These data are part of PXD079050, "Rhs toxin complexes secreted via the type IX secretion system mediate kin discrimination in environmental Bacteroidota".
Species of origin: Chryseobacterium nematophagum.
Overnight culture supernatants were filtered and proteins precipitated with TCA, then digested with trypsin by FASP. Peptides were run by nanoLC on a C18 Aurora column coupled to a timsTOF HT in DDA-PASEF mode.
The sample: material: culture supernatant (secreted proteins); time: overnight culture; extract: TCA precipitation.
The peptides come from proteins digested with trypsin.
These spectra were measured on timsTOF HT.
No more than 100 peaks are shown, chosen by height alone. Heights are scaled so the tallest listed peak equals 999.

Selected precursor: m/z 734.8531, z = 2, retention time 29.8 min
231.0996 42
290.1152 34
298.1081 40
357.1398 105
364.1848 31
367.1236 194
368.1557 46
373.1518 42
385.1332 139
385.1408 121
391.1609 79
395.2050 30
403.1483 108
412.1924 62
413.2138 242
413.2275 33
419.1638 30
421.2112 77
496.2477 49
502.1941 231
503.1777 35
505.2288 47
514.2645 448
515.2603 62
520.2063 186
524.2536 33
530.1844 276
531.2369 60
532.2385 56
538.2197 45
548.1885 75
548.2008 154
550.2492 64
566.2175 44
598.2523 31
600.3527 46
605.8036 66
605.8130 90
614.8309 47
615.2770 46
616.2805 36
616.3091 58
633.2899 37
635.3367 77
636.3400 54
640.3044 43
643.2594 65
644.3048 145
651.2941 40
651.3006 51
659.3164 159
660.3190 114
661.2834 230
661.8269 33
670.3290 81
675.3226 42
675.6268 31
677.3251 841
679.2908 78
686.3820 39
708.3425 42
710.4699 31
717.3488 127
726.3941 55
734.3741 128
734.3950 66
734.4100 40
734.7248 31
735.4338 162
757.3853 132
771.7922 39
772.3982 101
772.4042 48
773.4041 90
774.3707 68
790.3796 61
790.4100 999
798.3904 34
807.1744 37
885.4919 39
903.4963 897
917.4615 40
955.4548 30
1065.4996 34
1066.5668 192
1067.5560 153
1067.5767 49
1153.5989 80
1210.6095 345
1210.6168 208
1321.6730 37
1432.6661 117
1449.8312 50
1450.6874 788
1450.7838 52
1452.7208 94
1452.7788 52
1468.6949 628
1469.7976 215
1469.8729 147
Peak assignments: 231.0996 -> a2, 298.1081 -> b3-H2O, 368.1557 -> THE internal, 385.1332 -> b4-H2O, 395.2050 -> y3-H2O, 403.1483 -> b4, 413.2138 -> y3, 421.2112 -> GSYL internal, 496.2477 -> y4-H2O, 514.2645 -> y4, 515.2603 -> LYTH internal, 538.2197 -> a5, 548.2008 -> b5-H2O, 566.2175 -> b5, 605.8130 -> y10++, 651.3006 -> a6, 659.3164 -> y5-H2O, 660.3190 -> y5-H2O isotope, 661.2834 -> b6-H2O, 661.8269 -> y11-NH3++, 670.3290 -> y11++, 677.3251 -> y5, 679.2908 -> b6, 772.3982 -> y6-H2O, 773.4041 -> y6-H2O isotope, 774.3707 -> b7-H2O, 790.4100 -> y6, 885.4919 -> y7-H2O, 903.4963 -> y7, 955.4548 -> b8, 1066.5668 -> y8, 1067.5767 -> y8 isotope, 1153.5989 -> y9, 1210.6095 -> y10, 1321.6730 -> y11-H2O, 1468.6949 -> precursor
Potential peptides:
1. EEGSYLLYTHEK, 99%
PTMs: none | Monoisotopic mass: 1467.6882 Da | Mass error: +2.4 ppm | Bond coverage: 9 of 11 | Protein's organism: Chryseobacterium nematophagum | Order taken from the database: H10-K12